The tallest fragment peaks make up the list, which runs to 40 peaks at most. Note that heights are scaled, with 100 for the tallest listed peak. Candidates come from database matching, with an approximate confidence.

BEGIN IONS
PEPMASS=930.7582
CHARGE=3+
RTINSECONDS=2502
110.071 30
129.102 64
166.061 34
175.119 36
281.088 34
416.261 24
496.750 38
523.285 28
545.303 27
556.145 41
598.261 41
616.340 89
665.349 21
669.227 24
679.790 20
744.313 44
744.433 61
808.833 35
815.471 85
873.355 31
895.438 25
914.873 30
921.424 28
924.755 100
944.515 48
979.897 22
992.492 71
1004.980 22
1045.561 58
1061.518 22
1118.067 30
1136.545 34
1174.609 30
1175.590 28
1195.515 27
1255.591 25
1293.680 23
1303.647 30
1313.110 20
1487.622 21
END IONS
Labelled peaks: 175.119 is y1 +R, 416.261 is y3 +LQ, 545.303 is y4 +E, 616.340 is y5 +A, 744.433 is y6 +K, 815.471 is y7 +A, 944.515 is y8 +E, 1045.561 is y9 +T, 523.285 is y9 2+, 1174.609 is y10 +E, 1303.647 is y11 +E, 1004.980 is y16 2+, 1061.518 is y17 2+ +L, 1118.067 is y18 2+ +L, 1255.591 is y20 2+ +C(cam)D, 1313.110 is y21 2+ +D, 166.061 is b1 +(fo)-H, 281.088 is b2 +D, 556.145 is b4 +C(cam)D, 669.227 is b5 +L, 1195.515 is b9, 598.261 is b9 2+, 679.790 is b10 2+ +Y, 1487.622 is b11 +E, 744.313 is b11 2+, 808.833 is b12 2+ +E, 873.355 is b13 2+ +E, 914.873 is b14-H2O 2+, 924.755 is parent-H2O 3+, 110.071 is imm(H)
Likeliest peptide: (fo)-HDC(cam)DLLREQYEEETEAKAELQR - 85% or anything else - 15%
Modifications: formylation on the N-terminus and carbamidomethylation on C3 | Elemental formula: C115H180N34O45S | Calculated monoisotopic mass: 2789.2563 Da | Explained intensity: 76% | Bond coverage: 17 of 21 | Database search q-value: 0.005 | Observed mass: 2789.253 Da

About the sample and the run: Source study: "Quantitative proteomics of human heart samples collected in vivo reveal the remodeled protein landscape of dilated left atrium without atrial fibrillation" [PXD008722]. The sample derives from Homo sapiens. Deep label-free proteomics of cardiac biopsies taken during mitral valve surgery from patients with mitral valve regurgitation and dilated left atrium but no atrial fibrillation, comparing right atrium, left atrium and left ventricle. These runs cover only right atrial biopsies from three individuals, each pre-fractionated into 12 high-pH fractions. Recorded for this sample: material: right atrium biopsy; clinical group: mitral valve regurgitation; fraction: 11. Protease for the digest: trypsin. Fragmentation was carried out by HCD, with Q Exactive as the instrument.